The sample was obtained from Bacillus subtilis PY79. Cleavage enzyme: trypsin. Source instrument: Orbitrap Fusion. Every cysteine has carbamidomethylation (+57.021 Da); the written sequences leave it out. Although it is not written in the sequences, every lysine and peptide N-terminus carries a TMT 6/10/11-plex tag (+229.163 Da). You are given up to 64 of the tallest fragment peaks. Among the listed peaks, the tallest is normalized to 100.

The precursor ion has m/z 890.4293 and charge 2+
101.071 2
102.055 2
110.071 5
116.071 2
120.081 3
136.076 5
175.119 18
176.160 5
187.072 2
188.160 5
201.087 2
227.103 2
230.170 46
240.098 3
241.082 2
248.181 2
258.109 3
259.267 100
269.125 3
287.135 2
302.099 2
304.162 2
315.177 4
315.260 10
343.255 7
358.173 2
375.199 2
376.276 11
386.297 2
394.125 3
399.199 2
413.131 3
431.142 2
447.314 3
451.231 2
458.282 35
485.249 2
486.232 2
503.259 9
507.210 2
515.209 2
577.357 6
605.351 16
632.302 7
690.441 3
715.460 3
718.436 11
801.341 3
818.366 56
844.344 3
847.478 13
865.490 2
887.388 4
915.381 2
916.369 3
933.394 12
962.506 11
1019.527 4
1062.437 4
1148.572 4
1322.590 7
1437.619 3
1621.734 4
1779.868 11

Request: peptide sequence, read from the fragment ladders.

Precursor m/z 890.4293, charge 2+, neutral mass 1778.844 Da.

With water plus a proton (19.018) as the starting point, the y ladder from the C-terminus reads:
y1 175.119: +156.101 = R
y2 304.162: +129.043 = E
y3 375.199: +71.037 = A
y4 503.259: +128.060 = Q
y5 632.302: +129.043 = E
y? 818.366: +186.064 = a gap that could be W, or A + D, or E + G
y? 933.394: +115.028 = a mass that would fit D
y? 1062.437: +129.043 = E
y? 1322.590: +260.153 = a gap that could be F + L/I
y? 1437.619: +115.029 = D
Last y ion to MH+: 342.23 = L/I with the terminal +229.16

The b ions, taken from the N-terminus, build up from a proton (1.007):
b1 343.255: +342.248 = L/I with the terminal +229.16
b2 458.282: +115.027 = D
b3 605.351: +147.069 = F
b4 718.436: +113.085 = L/I
b5 847.478: +129.042 = E
b6 962.506: +115.028 = a mass that would fit D
b7 1019.527: +57.021 = G
b8 1148.572: +129.045 = E

That gives LDFLE[115.028]GEEQAER; these steps do not settle the rest. Any L could be I.

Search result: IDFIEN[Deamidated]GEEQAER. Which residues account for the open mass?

115.028: N[Deamidated], 115.027 by calculation
Its calculated mass is 1778.853 Da, and the precursor gives 1778.844.

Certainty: 99%
Peaks accounted for: 175.119 [y1 +R] | 304.162 [y2 +E] | 375.199 [y3 +A] | 503.259 [y4 +Q] | 632.302 [y5 +E] | 818.366 [y7 +GE] | 933.394 [y8 +N[Deamidated]] | 1062.437 [y9 +E] | 1322.590 [y11 +FI] | 1437.619 [y12 +D] | 343.255 [b1 +I] | 458.282 [b2 +D] | 605.351 [b3 +F] | 718.436 [b4 +I] | 847.478 [b5 +E] | 962.506 [b6 +N[Deamidated]] | 1019.527 [b7 +G] | 1148.572 [b8 +E] | 287.135 [y2-NH3] | 358.173 [y3-NH3] | 485.249 [y4-H2O] | 486.232 [y4-NH3] | 801.341 [y7-NH3] | 915.381 [y8-H2O] | 916.369 [y8-NH3] | 315.260 [a1] | 577.357 [a3] | 690.441 [a4] | 1779.868 [parent] | 187.072 [internal GE] | 201.087 [internal AE] | 240.098 [internal EQ-H2O] | 258.109 [internal EQ] | 302.099 [internal EN[Deamidated]G] | 431.142 [internal EN[Deamidated]GE] | 101.071 [imm Q] | 102.055 [imm E] | 120.081 [imm F] | 230.170 [intact tag]